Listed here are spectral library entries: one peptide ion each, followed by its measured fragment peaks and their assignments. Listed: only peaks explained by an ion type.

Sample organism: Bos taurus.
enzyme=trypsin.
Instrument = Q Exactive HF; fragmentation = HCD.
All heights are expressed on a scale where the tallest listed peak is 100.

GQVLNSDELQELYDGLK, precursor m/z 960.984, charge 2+
[129.10, 4] y1-H2O
[136.08, 6] Imm-Y
[147.11, 7] y1
[169.06, 20] b2-NH3
[185.16, 6] int VL-CO
[186.09, 100] b2
[213.16, 4] int VL
[228.13, 7] int QV
[285.16, 61] b3
[317.22, 16] y3
[398.24, 4] b4
[432.24, 10] y4
[595.31, 20] y5
[708.39, 16] y6
[837.43, 17] y7
[948.47, 8] y8-NH3
[965.49, 16] y8
[1078.57, 16] y9
[1207.62, 11] y10
[1322.64, 17] y11
[1409.68, 30] y12
[1506.70, 12] y13-NH3
[1523.72, 42] y13
[1619.77, 4] y14-NH3
[1636.81, 19] y14
Estimated probability: 99%

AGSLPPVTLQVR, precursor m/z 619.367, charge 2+
[169.13, 6] int PV-CO
[173.13, 11] int SL-CO
[175.12, 21] y1
[197.13, 6] int PV
[198.09, 14] b3-H2O
[201.12, 11] int SL
[215.14, 4] int TL
[216.10, 23] b3
[311.17, 4] b4-H2O
[406.75, 17] y7++
[455.28, 65] y8++
[616.38, 11] y5
[715.45, 6] y6
[812.50, 48] y7
[892.52, 6] y8-NH3
[909.55, 100] y8
Estimated probability: 99%